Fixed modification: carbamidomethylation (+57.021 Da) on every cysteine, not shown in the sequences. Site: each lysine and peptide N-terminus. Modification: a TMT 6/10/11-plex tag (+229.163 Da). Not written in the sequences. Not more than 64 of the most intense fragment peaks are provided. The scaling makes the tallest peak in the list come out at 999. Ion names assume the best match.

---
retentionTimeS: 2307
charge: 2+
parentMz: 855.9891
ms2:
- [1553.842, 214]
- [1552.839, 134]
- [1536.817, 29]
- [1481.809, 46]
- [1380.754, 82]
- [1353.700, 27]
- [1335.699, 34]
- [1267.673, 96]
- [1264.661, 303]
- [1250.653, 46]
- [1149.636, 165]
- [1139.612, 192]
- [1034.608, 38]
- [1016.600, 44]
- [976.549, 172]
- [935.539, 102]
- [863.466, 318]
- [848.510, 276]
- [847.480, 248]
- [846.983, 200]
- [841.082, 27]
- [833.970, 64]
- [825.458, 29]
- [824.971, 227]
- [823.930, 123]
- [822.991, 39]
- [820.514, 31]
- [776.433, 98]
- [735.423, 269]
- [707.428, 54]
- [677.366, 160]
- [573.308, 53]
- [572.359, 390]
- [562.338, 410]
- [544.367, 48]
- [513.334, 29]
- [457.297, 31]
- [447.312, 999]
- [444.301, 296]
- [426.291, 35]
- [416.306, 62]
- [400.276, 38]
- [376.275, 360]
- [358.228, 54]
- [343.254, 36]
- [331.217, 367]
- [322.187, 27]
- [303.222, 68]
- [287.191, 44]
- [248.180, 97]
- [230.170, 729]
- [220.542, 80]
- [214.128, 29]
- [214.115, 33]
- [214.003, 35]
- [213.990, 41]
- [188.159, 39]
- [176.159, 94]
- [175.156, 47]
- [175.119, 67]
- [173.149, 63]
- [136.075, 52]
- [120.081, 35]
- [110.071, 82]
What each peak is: 447.312 [y2], 230.170 [intact tag], 562.338 [y3], 572.359 [b3], 331.217 [b1], 376.275 [y1], 863.466 [y6], 1264.661 [b9], 444.301 [b2], 848.510 [b5], 735.423 [b4], 847.480 [precursor-NH3²⁺], 846.983 [precursor-H2O²⁺], 1139.612 [y8], 976.549 [y7], 1149.636 [b8], 677.366 [y4], 935.539 [b6], 776.433 [y5], 1267.673 [y9], 1380.754 [y10], 303.222 [a1], 416.306 [a2], 707.428 [a4], 136.075 [immonium Y], 544.367 [a3], 1250.653 [y9-NH3], 1016.600 [b7-H2O], 1034.608 [b7], 426.291 [b2-H2O], 1335.699 [b10], 820.514 [a5]
Top candidate: TLQYLSVDDAK
Probability correct: 0.99
Chemical formula: C71[13C]8H129N15[15N]2O24; Monoisotopic mass: 1709.9605 Da; Bonds covered: 10 of 10; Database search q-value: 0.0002; From protein: Periplasmic chaperone PpiD (DQK91_00200, A0A6P1ZM27); Taxon: Oceanidesulfovibrio marinus; Order not fixed by the main ion series: none

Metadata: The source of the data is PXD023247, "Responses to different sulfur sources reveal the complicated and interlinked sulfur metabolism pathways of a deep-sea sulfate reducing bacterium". Sample from Oceanidesulfovibrio marinus. Experimental condition: run type: fraction series; strain: CS1; material: cells. The protein sample was treated with trypsin for digestion. Measured on Q Exactive Plus (HCD).